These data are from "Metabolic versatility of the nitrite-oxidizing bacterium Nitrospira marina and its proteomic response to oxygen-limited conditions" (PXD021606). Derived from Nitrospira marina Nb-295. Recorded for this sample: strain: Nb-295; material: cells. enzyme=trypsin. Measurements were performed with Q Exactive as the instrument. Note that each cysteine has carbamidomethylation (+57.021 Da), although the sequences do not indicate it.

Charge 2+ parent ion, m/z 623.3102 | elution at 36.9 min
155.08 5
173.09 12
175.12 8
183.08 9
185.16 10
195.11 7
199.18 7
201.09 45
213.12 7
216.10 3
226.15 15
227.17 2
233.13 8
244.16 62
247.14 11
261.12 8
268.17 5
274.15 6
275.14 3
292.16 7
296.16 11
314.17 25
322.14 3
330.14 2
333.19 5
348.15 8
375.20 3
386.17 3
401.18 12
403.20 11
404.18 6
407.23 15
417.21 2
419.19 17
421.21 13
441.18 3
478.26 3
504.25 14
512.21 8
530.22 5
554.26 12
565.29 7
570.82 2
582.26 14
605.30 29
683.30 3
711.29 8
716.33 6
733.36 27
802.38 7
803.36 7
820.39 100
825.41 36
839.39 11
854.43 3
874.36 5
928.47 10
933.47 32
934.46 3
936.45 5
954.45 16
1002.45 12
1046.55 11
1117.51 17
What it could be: {"KYEPYSAYPK": "99%"}
Mods: none
Elemental formula: C60H84N12O17
Calculated monoisotopic mass: 1244.6077 Da
Error: -1.5 ppm
Intensity explained: 36%
Cleavages seen: 7 of 9
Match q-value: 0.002
Observed mass: 1244.606 Da
Marked peaks:
244.16	y2+
407.23	y3+
478.26	y4+
565.29	y5+
825.41	y7+
954.45	y8+
1117.51	y9+
292.16	b2+
421.21	b3+
839.39	b7+
1002.45	b8+
226.15	y2-H2O+
936.45	y8-H2O+
274.15	b2-H2O+
275.14	b2-NH3+
403.20	b3-H2O+
404.18	b3-NH3+
322.14	int YSA
330.14	int PYS-H2O
348.15	int PYS
419.19	int PYSA
582.26	int PYSAY